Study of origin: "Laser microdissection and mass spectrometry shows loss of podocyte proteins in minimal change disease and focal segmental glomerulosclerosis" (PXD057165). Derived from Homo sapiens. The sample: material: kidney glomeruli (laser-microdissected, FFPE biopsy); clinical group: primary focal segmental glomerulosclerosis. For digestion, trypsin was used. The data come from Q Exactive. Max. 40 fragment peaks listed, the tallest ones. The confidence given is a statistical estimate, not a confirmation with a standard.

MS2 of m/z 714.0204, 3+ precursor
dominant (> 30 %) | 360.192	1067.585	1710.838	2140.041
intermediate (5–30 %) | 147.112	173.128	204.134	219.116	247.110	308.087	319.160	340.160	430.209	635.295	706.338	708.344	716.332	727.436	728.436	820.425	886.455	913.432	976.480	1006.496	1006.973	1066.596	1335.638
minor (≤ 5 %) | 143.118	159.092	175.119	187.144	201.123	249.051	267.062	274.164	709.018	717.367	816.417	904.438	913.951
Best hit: KWDPYK[+14.0157]QGFGNVATNTDGK (0.80) / another sequence or form (0.20)
Precursor neutral mass: 2139.039 Da
Labelled peaks: y1 147.112, W immonium 159.092, y2 204.134, y3 319.160, b3 430.209, y6 635.295, y7 706.338, precursor-NH3^3+ 708.344, y14-NH3^2+ 717.367, y17-H2O^2+ 904.438, y17^2+ 913.432, y10 976.480, y18^2+ 1006.496, b11 1335.638, y16 1710.838, precursor 2140.041